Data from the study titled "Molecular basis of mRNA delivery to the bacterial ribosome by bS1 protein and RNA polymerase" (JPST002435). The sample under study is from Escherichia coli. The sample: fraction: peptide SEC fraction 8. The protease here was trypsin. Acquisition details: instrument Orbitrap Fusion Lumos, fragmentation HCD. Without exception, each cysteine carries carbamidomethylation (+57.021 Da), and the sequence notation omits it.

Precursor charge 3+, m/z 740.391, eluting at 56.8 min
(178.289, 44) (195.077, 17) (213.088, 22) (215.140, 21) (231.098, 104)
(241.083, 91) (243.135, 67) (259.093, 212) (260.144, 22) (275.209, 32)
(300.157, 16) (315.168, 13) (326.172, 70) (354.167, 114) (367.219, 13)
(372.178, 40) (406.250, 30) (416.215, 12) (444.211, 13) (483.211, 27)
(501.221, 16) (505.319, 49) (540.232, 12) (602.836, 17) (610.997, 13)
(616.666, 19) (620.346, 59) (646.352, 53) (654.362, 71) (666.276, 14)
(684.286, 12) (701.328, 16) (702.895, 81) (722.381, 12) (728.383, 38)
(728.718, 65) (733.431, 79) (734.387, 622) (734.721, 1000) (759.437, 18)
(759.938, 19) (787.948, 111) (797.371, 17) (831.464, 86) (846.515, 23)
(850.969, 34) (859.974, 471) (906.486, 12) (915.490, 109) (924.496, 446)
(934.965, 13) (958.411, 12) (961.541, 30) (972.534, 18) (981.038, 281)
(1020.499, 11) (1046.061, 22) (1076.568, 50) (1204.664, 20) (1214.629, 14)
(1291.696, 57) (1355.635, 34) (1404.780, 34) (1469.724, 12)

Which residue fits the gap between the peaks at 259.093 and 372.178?
The separation is 113.085, consistent with leucine or isoleucine (L/I) at residue mass 113.084.

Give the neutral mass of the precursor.
(m/z − 1.00728) × 3 = 2218.151 Da.

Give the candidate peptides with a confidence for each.
EEIEGSGILSKDDIIDVMKK, very strong

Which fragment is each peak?
275.21,y2
406.25,y3
505.32,y4
620.35,y5
733.43,y6
367.22,y6^2+
846.52,y7
961.54,y8
1076.57,y9
1204.66,y10
602.84,y10^2+
1291.70,y11
646.35,y11^2+
1404.78,y12
702.90,y12^2+
759.44,y13^2+
787.95,y14^2+
831.46,y15^2+
859.97,y16^2+
924.50,y17^2+
616.67,y17^3+
981.04,y18^2+
654.36,y18^3+
259.09,b2
372.18,b3
501.22,b4
850.97,y16-H2O^2+
915.49,y17-H2O^2+
972.53,y18-NH3^2+
241.08,b2-H2O
354.17,b3-H2O
483.21,b4-H2O
540.23,b5-H2O
684.29,b7-H2O
797.37,b8-H2O
1355.64,b13-H2O
231.10,a2
734.39,p-H2O^3+
734.72,p-NH3^3+
215.14,internal EI-CO
243.14,internal EI
260.14,internal MK
300.16,internal IEG
315.17,internal GSGI
759.94,y13^2+ isotope